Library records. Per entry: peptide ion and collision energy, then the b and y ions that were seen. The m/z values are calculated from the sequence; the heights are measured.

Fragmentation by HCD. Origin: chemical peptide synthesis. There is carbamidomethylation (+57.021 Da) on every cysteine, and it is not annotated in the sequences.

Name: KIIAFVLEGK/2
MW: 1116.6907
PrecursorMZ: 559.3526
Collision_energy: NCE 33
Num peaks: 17
147.113 6 y1
204.134 30 y2
242.186 14 b2
333.177 19 y3
355.270 9 b3
426.307 4 b4
446.261 31 y4
545.329 16 y5
573.376 4 b5
672.444 8 b6
692.398 26 y6
763.435 51 y7
785.528 5 b7
876.519 100 y8
914.571 4 b8
971.592 3 b9
989.603 33 y9

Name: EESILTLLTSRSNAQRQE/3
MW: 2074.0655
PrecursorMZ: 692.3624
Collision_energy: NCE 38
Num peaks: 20
148.060 22 y1
259.092 24 b2
276.119 3 y2
346.124 11 b3
432.220 3 y3
494.750 5 y8++
538.266 10 y9++
560.279 3 y4
588.789 21 y10++
631.316 3 y5
645.331 36 y11++
701.873 51 y12++
745.359 4 y6
752.397 100 y13++
808.939 95 y14++
832.391 9 y7
865.481 19 y15++
900.484 5 b16++
908.997 46 y16++
973.519 4 y17++

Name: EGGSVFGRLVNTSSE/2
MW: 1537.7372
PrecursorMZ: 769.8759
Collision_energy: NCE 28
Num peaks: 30
148.060 39 y1
187.071 4 b2
235.092 100 y2
244.093 8 b3
322.124 38 y3
331.125 22 b4
423.172 20 y4
430.193 16 b5
452.238 2 b9++
501.772 4 b10++
537.215 23 y5
558.793 10 b11++
577.262 5 b6
609.317 15 b12++
636.284 5 y6
652.833 3 b13++
749.368 2 y7
790.384 12 b8
903.468 18 b9
905.469 6 y8
962.490 49 y9
1002.537 74 b10
1109.559 78 y10
1116.580 38 b11
1208.627 17 y11
1217.627 24 b12
1295.659 4 y12
1304.659 24 b13
1352.680 4 y13
1391.691 4 b14